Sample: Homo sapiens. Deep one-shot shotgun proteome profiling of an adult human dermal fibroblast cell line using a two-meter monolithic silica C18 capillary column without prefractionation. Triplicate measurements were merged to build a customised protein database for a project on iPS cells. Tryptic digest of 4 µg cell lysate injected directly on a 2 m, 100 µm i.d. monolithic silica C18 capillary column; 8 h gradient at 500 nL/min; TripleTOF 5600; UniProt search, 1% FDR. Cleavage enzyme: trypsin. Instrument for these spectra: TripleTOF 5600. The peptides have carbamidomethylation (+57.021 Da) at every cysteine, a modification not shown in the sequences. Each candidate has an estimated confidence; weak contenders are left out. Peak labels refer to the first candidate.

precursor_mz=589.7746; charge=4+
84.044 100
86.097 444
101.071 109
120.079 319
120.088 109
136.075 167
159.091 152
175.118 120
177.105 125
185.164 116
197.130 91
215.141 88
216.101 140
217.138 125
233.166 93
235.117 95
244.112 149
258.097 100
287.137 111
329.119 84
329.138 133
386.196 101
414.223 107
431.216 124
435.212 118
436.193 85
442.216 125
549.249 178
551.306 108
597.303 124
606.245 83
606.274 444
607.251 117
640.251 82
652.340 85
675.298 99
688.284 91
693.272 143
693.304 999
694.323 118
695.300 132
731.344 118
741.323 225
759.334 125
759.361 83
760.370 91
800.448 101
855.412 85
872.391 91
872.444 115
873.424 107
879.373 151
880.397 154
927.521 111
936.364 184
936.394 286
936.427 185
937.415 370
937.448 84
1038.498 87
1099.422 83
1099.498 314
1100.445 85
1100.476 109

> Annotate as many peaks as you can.
y1 +R at 175.118, y4 +NME at 549.249, y5 +G at 606.274, y6 +S at 693.304, y7 +W at 879.373, y8 +G at 936.394, b2 +LT at 215.141, b4 +ES at 431.216, b6 +PC at 688.284, b7 +A at 759.334, y2-NH3 at 287.137, y6-H2O at 675.298, b2-H2O at 197.130, b7-H2O at 741.323, a7 at 731.344, int PCAL at 442.216, imm. E-H2O at 84.044, imm. L/I at 86.097, imm. Q at 101.071, imm. Y at 136.075, imm. W at 159.091

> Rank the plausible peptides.
LTESPCALVASQYGWSGNMER
Conf.: very strong

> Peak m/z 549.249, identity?
The ion y4 gives the peak at m/z 549.249; it corresponds to the last 4 residues (NMER), charge 1+.

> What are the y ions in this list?
y1, y4, y5, y6, y7 and y8.